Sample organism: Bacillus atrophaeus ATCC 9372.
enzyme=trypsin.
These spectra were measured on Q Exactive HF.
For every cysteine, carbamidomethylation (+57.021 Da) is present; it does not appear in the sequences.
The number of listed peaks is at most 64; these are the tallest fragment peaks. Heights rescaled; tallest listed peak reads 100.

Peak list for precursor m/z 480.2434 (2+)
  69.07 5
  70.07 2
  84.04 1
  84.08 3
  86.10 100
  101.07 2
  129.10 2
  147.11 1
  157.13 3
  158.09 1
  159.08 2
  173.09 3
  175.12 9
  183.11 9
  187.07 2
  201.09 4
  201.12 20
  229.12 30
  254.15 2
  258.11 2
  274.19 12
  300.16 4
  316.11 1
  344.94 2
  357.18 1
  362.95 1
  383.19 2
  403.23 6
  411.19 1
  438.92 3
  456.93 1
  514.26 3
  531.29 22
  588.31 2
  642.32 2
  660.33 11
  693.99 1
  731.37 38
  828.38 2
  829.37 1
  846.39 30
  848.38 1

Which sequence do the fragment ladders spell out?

Precursor (2+) at m/z 480.2434: neutral mass 958.472 Da.

Series: y; read from: C-terminus; start: water plus a proton (19.018):
y1 175.12: +156.10 = R
y2 274.19: +99.07 = V
y3 403.23: +129.04 = E
y4 531.29: +128.06 = Q
y5 660.33: +129.04 = E
y6 731.37: +71.04 = A
y7 846.39: +115.02 = D
Last y ion to whole peptide (MH+): 113.09 = L/I

Series: b; read from: N-terminus; start: a proton (1.007):
b2 229.12: +228.11 = a gap consistent with D + L/I, or E + V, or M + P
b3 300.16: +71.04 = A

Sequence matched: IDAEQEVR (theoretical mass 958.472 Da). The ladders do not distinguish L from I.

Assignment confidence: 99%
Annotated peaks: 84.04 imm(E-H2O), 86.10 imm(L/I), 101.07 imm(Q), 158.09 y1-NH3, 159.08 DA-CO internal, 173.09 AE-CO internal, 175.12 y1, 187.07 DA internal, 201.09 AE internal, 201.12 a2, 229.12 b2, 258.11 EQ internal, 274.19 y2, 300.16 b3, 316.11 DAE internal, 357.18 y6-H2O^2, 403.23 y3, 411.19 b4-H2O, 514.26 y4-NH3, 531.29 y4, 642.32 y5-H2O, 660.33 y5, 731.37 y6, 828.38 y7-H2O, 829.37 y7-NH3, 846.39 y7